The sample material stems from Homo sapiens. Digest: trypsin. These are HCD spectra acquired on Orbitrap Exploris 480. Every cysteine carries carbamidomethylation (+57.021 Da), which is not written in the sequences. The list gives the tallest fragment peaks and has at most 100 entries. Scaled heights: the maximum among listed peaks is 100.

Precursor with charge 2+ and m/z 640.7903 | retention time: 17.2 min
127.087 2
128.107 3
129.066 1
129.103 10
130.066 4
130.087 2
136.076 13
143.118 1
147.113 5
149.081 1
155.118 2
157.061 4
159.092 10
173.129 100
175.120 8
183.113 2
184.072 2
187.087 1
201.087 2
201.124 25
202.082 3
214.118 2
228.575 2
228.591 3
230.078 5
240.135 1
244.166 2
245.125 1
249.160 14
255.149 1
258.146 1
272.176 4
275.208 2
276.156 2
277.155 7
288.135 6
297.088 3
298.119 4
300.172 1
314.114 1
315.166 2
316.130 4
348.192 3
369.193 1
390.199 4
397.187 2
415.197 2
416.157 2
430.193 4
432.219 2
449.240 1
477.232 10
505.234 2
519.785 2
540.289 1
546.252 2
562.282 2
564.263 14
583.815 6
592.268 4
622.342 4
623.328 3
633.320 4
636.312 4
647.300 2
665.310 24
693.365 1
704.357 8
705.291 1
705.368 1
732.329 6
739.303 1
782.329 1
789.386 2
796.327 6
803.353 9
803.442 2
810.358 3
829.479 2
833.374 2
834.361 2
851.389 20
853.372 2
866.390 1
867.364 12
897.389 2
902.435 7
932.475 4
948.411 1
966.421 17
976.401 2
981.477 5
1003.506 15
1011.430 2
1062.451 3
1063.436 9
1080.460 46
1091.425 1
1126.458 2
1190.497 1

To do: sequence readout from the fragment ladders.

Precursor: m/z 640.7903; charge: 2+; neutral mass: 1279.566 Da.

Series: y; read from: C-terminus; start: water plus a proton (19.018):
y1 147.113: +128.095 = K
y2 276.156: +129.043 = E
y3 390.199: +114.043 = N
y4 477.232: +87.033 = S
y5 564.263: +87.031 = S
y6 665.310: +101.047 = T
y7 851.389: +186.079 = W
y8 966.421: +115.032 = D
y9 1080.460: +114.039 = N
What remains between the final y ion and the whole peptide (MH+)? 200.11 = tentatively L/I + S, or T + V, order unknown

Beginning at a proton (1.007), read the b ions from the N-terminus:
b2 201.124: +200.117 = tentatively L/I + S, or T + V, order unknown
b3 315.166: +114.042 = N
b4 430.193: +115.027 = D

Partial sequence: [gap 200.117]NDWTSSNEK.

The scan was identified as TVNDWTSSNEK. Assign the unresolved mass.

TV accounts for the 200.117 gap (calc. 200.116).
Total: 1279.568 Da calculated, 1279.566 Da from the precursor.

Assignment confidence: 99%
Fragment assignments: 147.113 = y1, 276.156 = y2, 390.199 = y3, 477.232 = y4, 564.263 = y5, 665.310 = y6, 851.389 = y7, 966.421 = y8, 1080.460 = y9, 201.124 = b2, 315.166 = b3, 430.193 = b4, 129.103 = y1-H2O, 130.087 = y1-NH3, 258.146 = y2-H2O, 546.252 = y5-H2O, 647.300 = y6-H2O, 833.374 = y7-H2O, 834.361 = y7-NH3, 948.411 = y8-H2O, 1062.451 = y9-H2O, 1063.436 = y9-NH3, 183.113 = b2-H2O, 173.129 = a2, 184.072 = internal SN-H2O, 202.082 = internal SN, 214.118 = internal VN, 230.078 = internal ND, 288.135 = internal WT, 416.157 = internal NDW, 159.092 = immonium W